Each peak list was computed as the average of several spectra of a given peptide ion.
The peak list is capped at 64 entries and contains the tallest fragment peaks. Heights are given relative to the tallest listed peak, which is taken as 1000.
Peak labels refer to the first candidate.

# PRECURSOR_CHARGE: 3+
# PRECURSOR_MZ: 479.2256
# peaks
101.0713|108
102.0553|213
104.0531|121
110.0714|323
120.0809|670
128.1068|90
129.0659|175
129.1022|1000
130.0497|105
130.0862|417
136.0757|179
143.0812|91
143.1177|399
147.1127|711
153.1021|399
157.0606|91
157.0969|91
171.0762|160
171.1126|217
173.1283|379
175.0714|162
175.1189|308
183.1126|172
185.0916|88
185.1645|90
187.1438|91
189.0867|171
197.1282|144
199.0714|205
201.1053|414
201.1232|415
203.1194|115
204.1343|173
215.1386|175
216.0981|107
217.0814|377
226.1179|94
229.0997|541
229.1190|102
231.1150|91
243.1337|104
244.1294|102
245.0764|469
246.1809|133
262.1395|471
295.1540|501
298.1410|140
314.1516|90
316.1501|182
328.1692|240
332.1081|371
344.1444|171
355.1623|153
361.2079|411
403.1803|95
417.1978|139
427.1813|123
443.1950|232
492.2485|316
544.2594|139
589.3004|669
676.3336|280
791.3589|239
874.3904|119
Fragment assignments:
129.1022: y1-H2O
147.1127: y1
589.3004: y5
295.1540: y5++
262.1395: y2
130.0862: y1-NH3
201.1232: b2
361.2079: y3
173.1283: a2
332.1081: internal SDE
492.2485: y4
676.3336: y6
328.1692: internal PMV
791.3589: y7
443.1950: internal PMVD
102.0553: immonium E
316.1501: b3
183.1126: b2-H2O
344.1444: internal DEV
298.1410: b3-H2O
544.2594: b5
427.1813: b4-H2O
104.0531: immonium M
874.3904: y8-H2O
244.1294: y2-H2O
403.1803: internal VTDS
Assignment: LSDEVTDSPMVDK - very strong
Theoretical neutral mass: 1434.6548 Da; Intensity explained: 52%; Cleavages seen: 10 of 12; Source protein: MltA-interacting protein (mipA, P0A908); Organism: Escherichia coli; Order not fixed by the main ion series: L1-S2, E4-V5

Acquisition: Source species: Escherichia coli. Fragmentation used: HCD.